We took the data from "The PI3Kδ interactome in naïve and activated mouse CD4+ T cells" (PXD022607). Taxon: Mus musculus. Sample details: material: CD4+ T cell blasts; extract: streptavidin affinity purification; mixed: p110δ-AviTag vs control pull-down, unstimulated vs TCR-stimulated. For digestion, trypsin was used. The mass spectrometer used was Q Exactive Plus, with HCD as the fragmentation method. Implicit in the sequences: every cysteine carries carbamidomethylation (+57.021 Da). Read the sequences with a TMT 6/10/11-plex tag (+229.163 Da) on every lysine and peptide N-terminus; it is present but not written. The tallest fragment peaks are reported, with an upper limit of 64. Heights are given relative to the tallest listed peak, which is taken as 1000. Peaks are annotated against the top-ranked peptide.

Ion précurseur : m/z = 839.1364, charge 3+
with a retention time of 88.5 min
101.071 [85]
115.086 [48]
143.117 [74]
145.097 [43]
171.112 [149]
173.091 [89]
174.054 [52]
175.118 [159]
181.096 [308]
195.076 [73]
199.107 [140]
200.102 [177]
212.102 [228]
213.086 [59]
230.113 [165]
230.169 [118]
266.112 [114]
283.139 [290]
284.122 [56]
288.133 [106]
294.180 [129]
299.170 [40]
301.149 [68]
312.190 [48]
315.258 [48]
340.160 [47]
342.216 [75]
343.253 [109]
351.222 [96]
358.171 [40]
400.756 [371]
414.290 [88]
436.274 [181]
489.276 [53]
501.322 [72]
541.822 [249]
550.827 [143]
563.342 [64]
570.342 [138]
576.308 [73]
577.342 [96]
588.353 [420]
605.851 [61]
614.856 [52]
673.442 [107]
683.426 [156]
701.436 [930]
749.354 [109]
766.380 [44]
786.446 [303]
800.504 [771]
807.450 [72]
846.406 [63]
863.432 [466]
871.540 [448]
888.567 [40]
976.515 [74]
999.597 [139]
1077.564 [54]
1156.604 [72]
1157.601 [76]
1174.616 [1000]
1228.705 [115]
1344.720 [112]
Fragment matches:
175.12	y(1) +R
489.28	y(5)
576.31	y(6) +S
766.38	y(7) +W[+3.9949]
863.43	y(8) +P
976.52	y(9) +L
1077.56	y(10) +T
1174.62	y(11) +P
1344.72	y(13) +GI
343.25	b(1) +I
414.29	b(2) +A
501.32	b(3) +S
588.35	b(4) +S
701.44	b(5) +I
800.50	b(6) +V
871.54	b(7) +A
999.60	b(8) +Q
1228.71	b(11) +TAG
749.35	y(7)-NH3
846.41	y(8)-NH3
1156.60	y(11)-H2O
570.34	b(4)-H2O
683.43	b(5)-H2O
315.26	a(1)
673.44	a(5)
143.12	int. VA-CO
145.10	int. TA-CO
171.11	int. VA
173.09	int. TA
181.10	int. PT-H2O
199.11	int. PT
200.10	int. AQ
212.10	int. QT-H2O
230.11	int. QT
283.14	int. AQT-H2O
288.13	int. PW[+3.9949]
294.18	int. IPT-H2O
299.17	int. VAQ
301.15	int. AQT
312.19	int. IPT
358.17	int. QTAG
101.07	immonium Q
230.17	tag ion
1157.60	y(11)-H2O M+1
Likeliest peptide: IASSIVAQTAGIPTLPW[+3.9949]SGSGLR
Estimated probability: 0.90
Not ruled out: -
Mods: oxidation to kynurenine on W17; Formula: C109[13C]4H188N29[15N]O34; Share of listed intensity explained: 78%; Cleavages seen: 18 of 22; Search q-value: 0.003; Source protein: Acetyl-CoA carboxylase 1 (Acaca, Q5SWU9); Protein positions: 243-265; Species: Mus musculus; Neutral mass: 2514.387 Da